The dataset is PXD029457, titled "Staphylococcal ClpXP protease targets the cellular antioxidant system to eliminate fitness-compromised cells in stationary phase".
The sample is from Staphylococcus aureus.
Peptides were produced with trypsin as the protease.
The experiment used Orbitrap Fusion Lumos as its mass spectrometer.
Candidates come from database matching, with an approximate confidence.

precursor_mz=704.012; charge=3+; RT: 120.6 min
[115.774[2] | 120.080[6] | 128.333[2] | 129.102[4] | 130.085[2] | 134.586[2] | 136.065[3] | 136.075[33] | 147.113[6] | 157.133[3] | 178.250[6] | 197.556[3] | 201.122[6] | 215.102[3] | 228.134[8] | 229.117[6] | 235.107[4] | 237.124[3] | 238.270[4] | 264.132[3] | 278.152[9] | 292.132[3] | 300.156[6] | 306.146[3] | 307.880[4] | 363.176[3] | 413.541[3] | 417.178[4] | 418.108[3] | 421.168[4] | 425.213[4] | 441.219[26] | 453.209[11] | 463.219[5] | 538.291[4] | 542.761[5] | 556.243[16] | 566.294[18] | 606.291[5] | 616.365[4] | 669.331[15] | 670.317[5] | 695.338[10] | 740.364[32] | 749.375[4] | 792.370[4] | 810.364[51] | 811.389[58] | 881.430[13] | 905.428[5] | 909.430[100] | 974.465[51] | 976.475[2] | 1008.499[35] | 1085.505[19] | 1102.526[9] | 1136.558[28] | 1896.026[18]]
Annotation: {"y1": 147.113, "y2": 278.152, "y3": 441.219, "y4": 556.243, "y5": 669.331, "y6": 740.364, "y7": 811.389, "y8": 974.465, "y9": 1102.526, "b2": 229.117, "b4": 453.209, "b5": 566.294, "b6": 695.338, "b7": 810.364, "b8": 909.430, "b9": 1008.499, "b10": 1136.558, "y1-H2O": 129.102, "y1-NH3": 130.085, "y9-NH3": 1085.505, "y9-H2O²⁺": 542.761, "a2": 201.122, "a4": 425.213, "a8": 881.430, "int. DV": 215.102, "int. VQ": 228.134, "int. YA": 235.107, "int. AID": 300.156, "int. YAA": 306.146, "int. AIDY": 463.219, "imm(Y)": 136.075}
Best match: DLSHIEDVVQYAAIDYMK
Conf.: near certain
Modifications: none; Explained intensity: 84%; Backbone bonds with an ion: 15 of 17; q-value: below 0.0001; Neutral mass: 2109.014 Da